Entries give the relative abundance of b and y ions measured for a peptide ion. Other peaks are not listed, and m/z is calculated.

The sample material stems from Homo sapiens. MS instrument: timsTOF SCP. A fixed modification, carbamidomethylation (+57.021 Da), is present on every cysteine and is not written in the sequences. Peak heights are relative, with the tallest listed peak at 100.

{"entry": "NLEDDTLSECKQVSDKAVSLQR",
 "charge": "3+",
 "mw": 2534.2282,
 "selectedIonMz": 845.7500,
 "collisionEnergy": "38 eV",
 "masses": [228.134, 357.177, 503.294, 602.362, 673.399, 717.314, 759.906, 801.362, 801.494, 824.428, 867.944, 888.395, 924.486, 931.925, 967.444, 975.010, 1003.553, 1090.037],
 "heights": [60, 44, 100, 54, 10, 54, 42, 21, 21, 39, 54, 42, 50, 68, 53, 58, 45, 47],
 "assignment": ["b2+", "b3+", "y4+", "y5+", "y6+", "b12++", "y13++", "b7+", "y7+", "y14++", "y15++", "b8+", "y16++", "b16++", "b17++", "y17++", "y9+", "y19++"]}

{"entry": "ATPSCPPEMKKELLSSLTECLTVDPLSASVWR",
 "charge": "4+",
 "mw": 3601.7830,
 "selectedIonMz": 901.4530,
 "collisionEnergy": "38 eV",
 "masses": [361.198, 458.256, 460.267, 515.769, 517.208, 547.299, 565.304, 618.336, 705.368, 818.452, 915.505, 935.476, 1030.532, 1129.600, 1230.648],
 "heights": [50, 79, 29, 96, 29, 57, 54, 100, 9, 52, 40, 64, 39, 38, 41],
 "assignment": ["y2+", "y8++", "y3+", "y9++", "b5+", "y4+", "y10++", "y5+", "y6+", "y7+", "y8+", "b17++", "y9+", "y10+", "y11+"]}

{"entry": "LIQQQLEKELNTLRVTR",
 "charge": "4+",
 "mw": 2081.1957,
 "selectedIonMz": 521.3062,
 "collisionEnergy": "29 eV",
 "masses": [227.175, 276.167, 355.234, 375.235, 486.801, 551.322, 611.351, 615.370, 669.375, 679.891, 736.433, 854.491, 859.511, 864.492],
 "heights": [41, 67, 68, 57, 82, 82, 50, 100, 73, 67, 23, 39, 45, 68],
 "assignment": ["b2+", "y2+", "b3+", "y3+", "y8++", "y9++", "b5+", "y10++", "b11++", "y11++", "y12++", "b14++", "y7+", "y14++"]}